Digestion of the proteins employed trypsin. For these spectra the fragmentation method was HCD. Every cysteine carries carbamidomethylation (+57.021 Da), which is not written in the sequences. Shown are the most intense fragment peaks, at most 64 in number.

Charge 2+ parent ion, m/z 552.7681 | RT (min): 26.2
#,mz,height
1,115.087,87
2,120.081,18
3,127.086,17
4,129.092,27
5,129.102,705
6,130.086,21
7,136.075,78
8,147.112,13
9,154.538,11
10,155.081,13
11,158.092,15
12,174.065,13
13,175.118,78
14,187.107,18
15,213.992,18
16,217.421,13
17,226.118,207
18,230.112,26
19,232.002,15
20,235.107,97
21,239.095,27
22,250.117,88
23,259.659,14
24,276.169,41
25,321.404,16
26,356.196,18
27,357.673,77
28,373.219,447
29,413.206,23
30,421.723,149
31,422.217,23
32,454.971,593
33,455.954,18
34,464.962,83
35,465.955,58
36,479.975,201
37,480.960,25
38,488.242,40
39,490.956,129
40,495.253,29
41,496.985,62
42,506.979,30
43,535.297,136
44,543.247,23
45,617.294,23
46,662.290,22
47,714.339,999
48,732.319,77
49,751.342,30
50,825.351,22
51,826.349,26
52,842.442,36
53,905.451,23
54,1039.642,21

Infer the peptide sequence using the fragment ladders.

The uncharged mass of the precursor at m/z 552.7681 (2+) is 1103.522 Da.

In the y series, reading runs from the C-terminus and begins at water plus a proton (19.018):
y1 175.118: +156.100 = R
y2 276.169: +101.051 = T
y3 373.219: +97.050 = P
y? 714.339: +341.120 = a gap that this step does not resolve
y? 842.442: +128.103 = K
From the final y ion to the whole peptide (MH+): 262.09 = a gap that may be D + F, or M + M (this step gives no order)

b ladder from the N-terminus, baseline proton = 1.007:
b? 488.242: +487.235 = a gap that this step does not resolve
b? 617.294: +129.052 = E
b? 732.319: +115.025 = D
Delta mass, final b ion to full peptide (MH+ minus water): 354.20 = a gap that this step does not resolve

Between the cleavages of b 488.242 and y 714.339, by the precursor mass: 97.04 = P

Putting the steps together: [262.09]KPEDPTR. This is not a full sequence.

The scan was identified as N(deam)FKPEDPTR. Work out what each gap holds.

262.09 Da is N(deam)F, whose residues add up to 262.095.
Calculated mass 1103.525 Da; observed 1103.522 Da.

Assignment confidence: 0.99
What each peak is: y1 +R 175.118, y2 +T 276.169, y3 +P 373.219, y6 +PED 714.339, y6++ 357.673, y7 +K 842.442, y7++ 421.723, y8++ +F 495.253, b4 488.242, b5 +E 617.294, b6 +D 732.319, y1-NH3 158.092, y3-NH3 356.196, y7-NH3++ 413.206, a2 235.107, immonium F 120.081